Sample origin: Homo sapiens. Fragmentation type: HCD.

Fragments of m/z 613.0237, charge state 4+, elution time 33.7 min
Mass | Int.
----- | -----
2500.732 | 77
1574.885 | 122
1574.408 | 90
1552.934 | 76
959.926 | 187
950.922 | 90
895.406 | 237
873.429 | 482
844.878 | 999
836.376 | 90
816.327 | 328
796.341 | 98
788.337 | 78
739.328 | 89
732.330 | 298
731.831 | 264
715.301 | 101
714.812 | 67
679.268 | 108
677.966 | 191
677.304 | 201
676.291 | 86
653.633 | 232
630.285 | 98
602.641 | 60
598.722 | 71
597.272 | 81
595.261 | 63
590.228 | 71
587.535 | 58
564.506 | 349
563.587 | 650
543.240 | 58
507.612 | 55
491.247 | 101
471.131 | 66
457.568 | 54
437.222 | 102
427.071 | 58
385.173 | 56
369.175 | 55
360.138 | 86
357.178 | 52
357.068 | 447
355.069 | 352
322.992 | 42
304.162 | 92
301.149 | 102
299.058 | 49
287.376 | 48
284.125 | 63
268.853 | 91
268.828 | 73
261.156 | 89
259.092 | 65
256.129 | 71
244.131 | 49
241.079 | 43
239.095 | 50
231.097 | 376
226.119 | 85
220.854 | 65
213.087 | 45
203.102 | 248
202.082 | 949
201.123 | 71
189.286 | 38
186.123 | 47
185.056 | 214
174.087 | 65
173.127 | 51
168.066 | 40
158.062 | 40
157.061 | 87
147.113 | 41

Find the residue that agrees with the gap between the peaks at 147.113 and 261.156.
The match is asparagine (N): gap 114.043, residue mass 114.043.

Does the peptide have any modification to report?
No.

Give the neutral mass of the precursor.
Multiplying (m/z − 1.00728) by 4 gives a neutral mass of 2448.066 Da.

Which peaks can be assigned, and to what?
147.11 → y1 +K
261.16 → y2 +N
491.25 → y4 +TE
677.30 → y6 +AD
873.43 → y8 +PV
437.22 → y8++
731.83 → y13++
796.34 → y14++ +E
844.88 → y15++ +P
563.59 → y15+++
895.41 → y16++ +T
597.27 → y16+++
959.93 → y17++ +E
202.08 → b2 +SN
301.15 → b3 +V
244.13 → y2-NH3
630.29 → y11-NH3++
836.38 → y15-NH3++
950.92 → y17-H2O++
185.06 → b2-NH3
284.13 → b3-NH3
385.17 → b4-NH3
174.09 → a2
173.13 → int VT-CO
201.12 → int VT
203.10 → int TE-CO
213.09 → int TE-H2O
231.10 → int TE
259.09 → int EE
360.14 → int TEE
679.27 → int PEGEEH
732.33 → y13++ isotope

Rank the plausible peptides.
  SNVTEETPEGEEHHPVADTENK: 0.99

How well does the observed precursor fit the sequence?
Theoretical m/z = 613.0242, thus error = -0.8 ppm.

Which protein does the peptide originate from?
SERPINE1 mRNA-binding protein 1 (SERBP1, Q8NC51), residues 252 to 273.

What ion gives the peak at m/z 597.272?
That's y16+++ at m/z 597.272, in other words the last 16 residues (TPEGEEHHPVADTENK), charge 3+.